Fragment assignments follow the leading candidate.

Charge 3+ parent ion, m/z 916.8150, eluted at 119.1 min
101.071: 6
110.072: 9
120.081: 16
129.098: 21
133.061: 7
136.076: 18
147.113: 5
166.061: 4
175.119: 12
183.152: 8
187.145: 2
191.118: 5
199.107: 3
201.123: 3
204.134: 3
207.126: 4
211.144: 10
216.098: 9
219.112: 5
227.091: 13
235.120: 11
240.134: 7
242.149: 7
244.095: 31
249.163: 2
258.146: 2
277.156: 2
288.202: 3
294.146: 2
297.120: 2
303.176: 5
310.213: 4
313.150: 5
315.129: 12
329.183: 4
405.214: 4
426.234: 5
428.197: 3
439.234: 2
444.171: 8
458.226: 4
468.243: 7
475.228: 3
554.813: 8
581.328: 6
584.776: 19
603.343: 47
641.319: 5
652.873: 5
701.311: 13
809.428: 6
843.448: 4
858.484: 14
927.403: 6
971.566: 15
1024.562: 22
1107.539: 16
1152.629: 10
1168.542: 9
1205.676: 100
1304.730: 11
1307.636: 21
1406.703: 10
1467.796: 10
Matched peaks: 175.119 [y1], 288.202 [y2], 858.484 [y7], 971.566 [y8], 554.813 [y9 2+], 1205.676 [y10], 603.343 [y10 2+], 1304.730 [y11], 652.873 [y11 2+], 1467.796 [y12], 1024.562 [y17 2+], 244.095 [b2], 315.129 [b3], 444.171 [b4], 701.311 [b6], 927.403 [b8], 1168.542 [b10], 584.776 [b10 2+], 641.319 [b11 2+], 297.120 [b3-H2O], 216.098 [a2], 207.126 [internal PH-CO], 235.120 [internal PH], 240.134 [internal EK-H2O], 242.149 [internal LQ], 258.146 [internal EK], 277.156 [internal LY], 329.183 [internal AEK], 405.214 [internal QLY], 458.226 [internal AEKE], 468.243 [internal PELQ], 581.328 [internal PELQL], 101.071 [imm. Q], 110.072 [imm. H], 136.076 [imm. Y]
Ranked matches:
- DQAEKEPELQLYVPHLQNNTILR 0.99
Modified residues: none | Chemical formula: C121H194N34O39 | Precursor error: -0.4 ppm | Explained intensity: 69% | Backbone bonds with an ion: 14 of 22 | Organism: Gallus gallus | Precursor neutral mass: 2747.423 Da | Order not fixed by the main ion series: D1-Q2, K5-E6, P7-E8, L9-Q10, Q17-I21

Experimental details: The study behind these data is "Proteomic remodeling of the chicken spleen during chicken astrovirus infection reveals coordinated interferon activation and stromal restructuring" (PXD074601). The sample was sourced from Gallus gallus. Sample details: strain: specific-pathogen-free White Leghorn; material: spleen; time: 4 days post-infection. The digest was prepared with trypsin. Spectra were acquired on Q Exactive.